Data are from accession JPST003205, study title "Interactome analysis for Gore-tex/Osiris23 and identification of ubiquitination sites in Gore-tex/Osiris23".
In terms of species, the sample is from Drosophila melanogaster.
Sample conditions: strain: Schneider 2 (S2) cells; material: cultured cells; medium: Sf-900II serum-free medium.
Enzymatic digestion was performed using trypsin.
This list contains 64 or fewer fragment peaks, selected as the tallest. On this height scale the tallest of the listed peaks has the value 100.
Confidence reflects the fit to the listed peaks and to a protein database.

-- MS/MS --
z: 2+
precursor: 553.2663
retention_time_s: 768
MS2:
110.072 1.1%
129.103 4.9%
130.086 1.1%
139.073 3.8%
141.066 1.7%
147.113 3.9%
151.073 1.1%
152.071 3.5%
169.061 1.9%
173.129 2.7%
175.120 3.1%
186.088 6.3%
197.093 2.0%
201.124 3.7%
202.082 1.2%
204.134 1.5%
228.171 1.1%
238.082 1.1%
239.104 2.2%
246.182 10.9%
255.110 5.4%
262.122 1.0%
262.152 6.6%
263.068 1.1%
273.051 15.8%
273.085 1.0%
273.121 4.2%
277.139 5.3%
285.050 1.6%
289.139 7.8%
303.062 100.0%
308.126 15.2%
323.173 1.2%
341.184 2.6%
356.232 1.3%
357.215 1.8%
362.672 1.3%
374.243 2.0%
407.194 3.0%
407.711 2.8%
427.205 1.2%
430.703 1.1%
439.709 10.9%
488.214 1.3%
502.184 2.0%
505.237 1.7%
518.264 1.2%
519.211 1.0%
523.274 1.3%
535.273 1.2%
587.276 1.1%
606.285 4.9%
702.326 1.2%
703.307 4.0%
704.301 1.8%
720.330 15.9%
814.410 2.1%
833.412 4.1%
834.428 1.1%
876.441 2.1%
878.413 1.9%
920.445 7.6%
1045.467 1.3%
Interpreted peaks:
175.120 → y1 +R
262.152 → y2 +S
505.237 → y4 +QD
606.285 → y5 +T
720.330 → y6 +N
833.412 → y7 +I
920.445 → y8 +S
186.088 → b2 +AN
273.121 → b3 +S
488.214 → y4-NH3
702.326 → y6-H2O
703.307 → y6-NH3
169.061 → b2-NH3
255.110 → b3-H2O
Suggested sequence: ANSINTQDSR
Conf.: 0.99
Mods: none
Error: +1.9 ppm
Explained intensity: 22%
Cleavages seen: 7 of 9
Source protein: Importin subunit alpha (Pen, P52295)
Protein's organism: Drosophila melanogaster
Observed mass: 1104.518 Da
Residues whose order the peaks leave open: A1-N2, Q7-D8